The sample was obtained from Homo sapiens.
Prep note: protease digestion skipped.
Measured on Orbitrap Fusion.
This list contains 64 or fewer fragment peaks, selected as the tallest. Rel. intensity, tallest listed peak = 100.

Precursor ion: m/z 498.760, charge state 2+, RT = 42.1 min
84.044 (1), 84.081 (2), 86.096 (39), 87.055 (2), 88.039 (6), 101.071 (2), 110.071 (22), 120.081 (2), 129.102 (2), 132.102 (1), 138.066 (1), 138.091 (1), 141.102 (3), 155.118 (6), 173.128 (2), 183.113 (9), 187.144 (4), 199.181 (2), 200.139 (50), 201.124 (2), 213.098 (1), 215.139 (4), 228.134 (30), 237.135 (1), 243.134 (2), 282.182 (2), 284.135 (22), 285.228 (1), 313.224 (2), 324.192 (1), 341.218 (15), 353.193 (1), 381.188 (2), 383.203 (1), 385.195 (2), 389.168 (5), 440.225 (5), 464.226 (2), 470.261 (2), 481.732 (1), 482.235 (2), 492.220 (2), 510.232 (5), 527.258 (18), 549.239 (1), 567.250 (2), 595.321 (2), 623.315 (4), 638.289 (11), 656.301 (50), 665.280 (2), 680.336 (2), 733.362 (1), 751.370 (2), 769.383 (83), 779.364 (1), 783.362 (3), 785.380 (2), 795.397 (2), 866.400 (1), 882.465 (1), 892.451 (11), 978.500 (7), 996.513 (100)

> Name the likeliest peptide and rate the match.
1) NLIESGVHGA - 99%

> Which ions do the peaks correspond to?
immonium E-H2O 84.04
immonium L/I 86.10
a(1) 87.06
immonium H 110.07
a(2) 200.14
internal IE-CO 215.14
b(2) 228.13
internal VH 237.14
internal IE 243.13
y(3) 284.14
a(3) 313.22
b(3)-NH3 324.19
b(3) 341.22
internal SGVH 381.19
y(4) 383.20
y(8)^2+ 385.20
y(5) 440.23
b(4) 470.26
y(6) 527.26
y(7)-H2O 638.29
y(7) 656.30
y(8)-H2O 751.37
y(8) 769.38
y(9) 882.47
prec 996.51

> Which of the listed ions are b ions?
b2, b3 and b4.

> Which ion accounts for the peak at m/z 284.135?
The ion y(3) accounts for m/z 284.135: the last 3 residues (HGA), charge 1+.